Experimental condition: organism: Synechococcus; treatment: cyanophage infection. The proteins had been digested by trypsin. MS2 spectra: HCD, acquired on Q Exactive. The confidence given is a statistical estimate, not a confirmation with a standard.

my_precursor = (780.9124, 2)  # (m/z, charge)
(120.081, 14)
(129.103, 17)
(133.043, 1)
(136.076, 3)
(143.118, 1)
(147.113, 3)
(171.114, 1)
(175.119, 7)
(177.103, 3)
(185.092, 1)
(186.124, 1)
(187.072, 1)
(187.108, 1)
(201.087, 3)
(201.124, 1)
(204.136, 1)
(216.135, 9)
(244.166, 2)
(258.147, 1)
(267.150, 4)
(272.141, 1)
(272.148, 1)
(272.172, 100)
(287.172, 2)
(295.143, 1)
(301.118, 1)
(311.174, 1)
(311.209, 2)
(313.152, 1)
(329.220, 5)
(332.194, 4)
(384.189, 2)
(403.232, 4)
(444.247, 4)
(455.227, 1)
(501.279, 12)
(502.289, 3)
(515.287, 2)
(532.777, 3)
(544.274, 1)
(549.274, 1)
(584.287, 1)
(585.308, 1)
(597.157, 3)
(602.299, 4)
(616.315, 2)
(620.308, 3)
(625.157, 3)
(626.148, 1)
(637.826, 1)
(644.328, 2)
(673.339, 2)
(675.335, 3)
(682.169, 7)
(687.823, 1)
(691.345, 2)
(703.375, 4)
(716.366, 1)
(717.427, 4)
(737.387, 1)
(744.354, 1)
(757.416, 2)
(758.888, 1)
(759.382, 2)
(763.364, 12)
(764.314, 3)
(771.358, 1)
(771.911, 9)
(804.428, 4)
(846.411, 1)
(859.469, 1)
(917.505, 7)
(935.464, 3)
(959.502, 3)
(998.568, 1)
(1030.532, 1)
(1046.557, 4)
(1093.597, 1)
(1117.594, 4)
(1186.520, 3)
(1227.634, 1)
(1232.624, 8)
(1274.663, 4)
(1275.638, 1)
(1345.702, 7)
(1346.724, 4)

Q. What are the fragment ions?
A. 129.103 y1-H2O, 216.135 b2, 771.911 precursor-H2O++, 1232.624 y12, 1345.702 y13, 917.505 y9, 329.220 b3, 804.428 y8, 403.232 y4, 1117.594 y11, 1046.557 y10, 332.194 y3, 703.375 y7, 444.247 b4, 147.113 y1, 311.209 b3-H2O, 644.328 b6, 757.416 b7, 515.287 b5, 737.387 y14++, 258.147 y2-NH3

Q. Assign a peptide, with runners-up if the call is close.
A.
1. SKLDAELTSNVAGQK, 90%

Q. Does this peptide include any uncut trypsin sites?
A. The sequence shows 1: after K2.